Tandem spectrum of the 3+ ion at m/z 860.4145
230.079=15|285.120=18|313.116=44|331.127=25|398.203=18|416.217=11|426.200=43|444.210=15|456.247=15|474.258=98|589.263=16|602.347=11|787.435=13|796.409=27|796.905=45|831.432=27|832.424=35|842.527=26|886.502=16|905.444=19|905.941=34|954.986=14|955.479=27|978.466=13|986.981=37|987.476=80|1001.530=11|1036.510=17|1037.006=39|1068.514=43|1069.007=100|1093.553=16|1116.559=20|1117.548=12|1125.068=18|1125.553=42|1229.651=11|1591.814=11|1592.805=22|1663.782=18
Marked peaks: b3 230.079, b4-H2O 313.116, b4 331.127, a5 416.217, b5-H2O 426.200, b5 444.210, y4-H2O 456.247, y4 474.258, b6-H2O 589.263, y5 602.347, y7 787.435, y14^2 796.409, y14^2 13C 796.905, y8 886.502, y16^2 905.444, y16^2 13C 905.941, y17-CH4SO^2 954.986, y17-NH3^2 978.466, y17^2 986.981, y17^2 13C 987.476, y9 1001.530, y18-CH4SO^2 1036.510, y18-CH4SO^2 13C 1037.006, y18^2 1068.514, y18^2 13C 1069.007, y14 1591.814
Proposed peptide: N[+0.9840]GGTLYYM[+15.9949]APEHLNDVNAKPTEK
ID confidence: very likely
Mods: deamidation on N1 and oxidation on M8 | Chemical formula: C112H171N29O39S | Intensity explained: 72% | Bonds covered: 11 of 22 | From protein: Receptor-interacting serine/threonine-protein kinase 1 (RIPK1, Q13546) | Taxon: Homo sapiens

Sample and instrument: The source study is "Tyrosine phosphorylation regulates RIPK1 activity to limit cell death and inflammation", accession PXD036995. The sample analysed here came from Homo sapiens. Experimental condition: strain: HEK293T; material: cells; genotype: overexpression of Flag-tagged human RIPK1; treatment: anti-Flag pull-down of Flag-RIPK1; extract: anti-Flag immunoprecipitate, in-gel tryptic digest. Cleavage enzyme: trypsin. Setup: Orbitrap Fusion, HCD.